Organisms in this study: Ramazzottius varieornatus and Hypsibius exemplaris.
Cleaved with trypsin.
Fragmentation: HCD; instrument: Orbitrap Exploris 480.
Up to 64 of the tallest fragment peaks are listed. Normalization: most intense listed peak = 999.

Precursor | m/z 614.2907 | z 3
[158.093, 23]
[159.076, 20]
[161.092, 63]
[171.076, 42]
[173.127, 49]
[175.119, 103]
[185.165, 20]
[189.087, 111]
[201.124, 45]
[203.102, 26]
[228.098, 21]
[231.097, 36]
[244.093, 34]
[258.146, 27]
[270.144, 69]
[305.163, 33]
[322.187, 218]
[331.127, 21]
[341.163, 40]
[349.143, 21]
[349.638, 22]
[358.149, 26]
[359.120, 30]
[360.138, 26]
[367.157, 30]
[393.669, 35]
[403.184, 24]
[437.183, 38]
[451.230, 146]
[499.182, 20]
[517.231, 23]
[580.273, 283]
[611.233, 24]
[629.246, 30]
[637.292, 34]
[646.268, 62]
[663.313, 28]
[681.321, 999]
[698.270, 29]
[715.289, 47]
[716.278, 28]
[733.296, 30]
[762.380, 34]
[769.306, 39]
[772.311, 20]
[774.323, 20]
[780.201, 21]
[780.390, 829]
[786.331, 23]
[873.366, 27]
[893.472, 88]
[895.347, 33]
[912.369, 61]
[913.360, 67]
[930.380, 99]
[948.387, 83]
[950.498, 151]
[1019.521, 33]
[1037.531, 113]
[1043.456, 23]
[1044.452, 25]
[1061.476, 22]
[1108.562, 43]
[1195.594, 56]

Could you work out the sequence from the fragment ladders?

Precursor m/z 614.2907, charge 3+, neutral mass 1839.850 Da.

y-ion ladder, read starting at the C-terminus, from H2O plus a proton (19.018):
y1 175.119: +156.101 = R
y2 322.187: +147.068 = F
y3 451.230: +129.043 = E
y4 580.273: +129.043 = E
y5 681.321: +101.048 = T
y6 780.390: +99.069 = V
y7 893.472: +113.082 = L/I
y8 950.498: +57.026 = G
y9 1037.531: +87.033 = S
y10 1108.562: +71.031 = A
y11 1195.594: +87.032 = S
How far from the last y ion to MH+? 645.26 = a gap (residues unknown)

Beginning at a proton (1.007), read the b ions from the N-terminus:
b2 189.087: +188.080 = a gap (could be G + M, or S + T, in either order)
b4 403.184: +214.097 = a gap (could be D + V, in either order)
b5 517.231: +114.047 = N
b6 646.268: +129.037 = E
b7 733.296: +87.028 = S
b? 948.387: +215.091 = a gap (could be N + T, or Q + S, in either order)
b? 1061.476: +113.089 = L/I

Partial sequence: [188.080][214.097]NESASGLVTEEFR. L stands for leucine or isoleucine, which have the same mass.

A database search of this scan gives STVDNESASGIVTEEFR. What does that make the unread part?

ST weighs 188.080, for the gap of 188.080.
VD weighs 214.095, for the gap of 214.097.
The whole peptide comes to 1839.849 Da, against 1839.850 measured.

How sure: near certain
What each peak is:
  158.093 y1-NH3
  159.076 int(SA)
  161.092 a2
  171.076 b2-H2O
  173.127 int(TV-CO)
  175.119 y1
  189.087 b2
  201.124 int(TV)
  203.102 int(TE-CO)
  231.097 int(TE)
  244.093 int(NE)
  258.146 int(SGI)
  270.144 b3-H2O
  305.163 y2-NH3
  322.187 y2
  331.127 int(NES)
  341.163 y5++
  359.120 int(DNE)
  360.138 int(TEE)
  403.184 b4
  451.230 y3
  517.231 b5
  580.273 y4
  629.246 b6-NH3
  646.268 b6
  663.313 y5-H2O
  681.321 y5
  715.289 b7-H2O
  716.278 b7-NH3
  733.296 b7
  762.380 y6-H2O
  780.390 y6
  786.331 b8-H2O
  873.366 b9-H2O
  893.472 y7
  930.380 b10-H2O
  948.387 b10
  950.498 y8
  1019.521 y9-H2O
  1037.531 y9
  1043.456 b11-H2O
  1044.452 b11-NH3
  1061.476 b11
  1108.562 y10
  1195.594 y11